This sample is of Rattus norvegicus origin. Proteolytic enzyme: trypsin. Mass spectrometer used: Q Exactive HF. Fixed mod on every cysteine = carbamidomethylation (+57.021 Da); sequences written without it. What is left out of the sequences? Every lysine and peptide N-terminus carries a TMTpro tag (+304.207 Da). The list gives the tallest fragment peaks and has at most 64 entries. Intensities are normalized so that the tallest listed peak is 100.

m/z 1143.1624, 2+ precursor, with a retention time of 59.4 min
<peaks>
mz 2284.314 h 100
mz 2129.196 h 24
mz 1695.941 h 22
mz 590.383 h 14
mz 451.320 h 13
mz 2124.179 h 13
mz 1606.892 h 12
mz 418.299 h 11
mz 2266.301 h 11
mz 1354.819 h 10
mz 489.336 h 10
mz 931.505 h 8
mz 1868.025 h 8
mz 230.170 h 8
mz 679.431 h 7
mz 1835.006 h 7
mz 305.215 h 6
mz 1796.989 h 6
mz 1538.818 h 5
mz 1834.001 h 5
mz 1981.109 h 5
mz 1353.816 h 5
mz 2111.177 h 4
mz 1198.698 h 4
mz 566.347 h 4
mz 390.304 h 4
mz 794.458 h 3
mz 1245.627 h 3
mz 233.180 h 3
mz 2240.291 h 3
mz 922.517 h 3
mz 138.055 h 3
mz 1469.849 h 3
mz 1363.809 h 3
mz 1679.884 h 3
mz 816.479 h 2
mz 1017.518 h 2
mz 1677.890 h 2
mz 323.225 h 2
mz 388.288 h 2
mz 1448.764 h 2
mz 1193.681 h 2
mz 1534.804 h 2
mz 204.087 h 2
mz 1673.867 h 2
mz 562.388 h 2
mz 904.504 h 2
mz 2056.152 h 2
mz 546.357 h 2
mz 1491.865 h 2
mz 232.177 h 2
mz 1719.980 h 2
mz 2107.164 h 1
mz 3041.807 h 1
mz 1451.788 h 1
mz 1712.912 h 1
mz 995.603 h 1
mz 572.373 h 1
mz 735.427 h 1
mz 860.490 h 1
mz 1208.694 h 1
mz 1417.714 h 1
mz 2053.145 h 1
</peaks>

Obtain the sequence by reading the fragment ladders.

A precursor at m/z 1143.1624 with charge 2+ means a neutral mass of 2284.310 Da.

Reading from the C-terminal end, the y series starts at water plus a proton (19.018):
y1 451.320: +432.302 = K(+304.21)
y2 566.347: +115.027 = D
y3 679.431: +113.084 = L/I
y4 794.458: +115.027 = D
y5 922.517: +128.059 = Q
y6 1354.819: +432.302 = K(+304.21)
y7 1469.849: +115.030 = D
y9 1695.941: +226.092 = possibly E + P
y10 1796.989: +101.048 = T
y11 1868.025: +71.036 = A
From: last y ion; to: whole peptide (MH+); difference: 417.29 = L/I with the terminal +304.21

The b ions, taken from the N-terminus, build up from a proton (1.007):
b1 418.299: +417.292 = L/I with the terminal +304.21
b2 489.336: +71.037 = A
b3 590.383: +101.047 = T
b5 816.479: +226.096 = possibly E + P
b6 931.505: +115.026 = D
b7 1363.809: +432.304 = K(+304.21)
b8 1491.865: +128.056 = Q
b9 1606.892: +115.027 = D
b10 1719.980: +113.088 = L/I
b11 1835.006: +115.026 = D
The last b ion falls 432.30 short of MH+ minus water, which corresponds to K(+304.21)

Result: LAT[226.096 Da]DKQDLDK, incomplete where a mass is shown. Leu and Ile weigh the same, so both are written L.

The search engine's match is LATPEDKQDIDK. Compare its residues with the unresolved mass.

226.096: PE, 226.095 by calculation
Whole peptide: calculated 2284.310 Da, measured 2284.310.

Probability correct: 0.99
What each peak is:
305.215 → whole tag
390.304 → a1
418.299 → b1
451.320 → y1
489.336 → b2
562.388 → a3
566.347 → y2
572.373 → b3-18
590.383 → b3
679.431 → y3
735.427 → y7(2+)
794.458 → y4
816.479 → b5
860.490 → b10(2+)
904.504 → y5-18
922.517 → y5
931.505 → b6
1017.518 → PEDKQD internal
1354.819 → y6
1363.809 → b7
1469.849 → y7
1491.865 → b8
1606.892 → b9
1695.941 → y9
1719.980 → b10
1796.989 → y10
1835.006 → b11
1868.025 → y11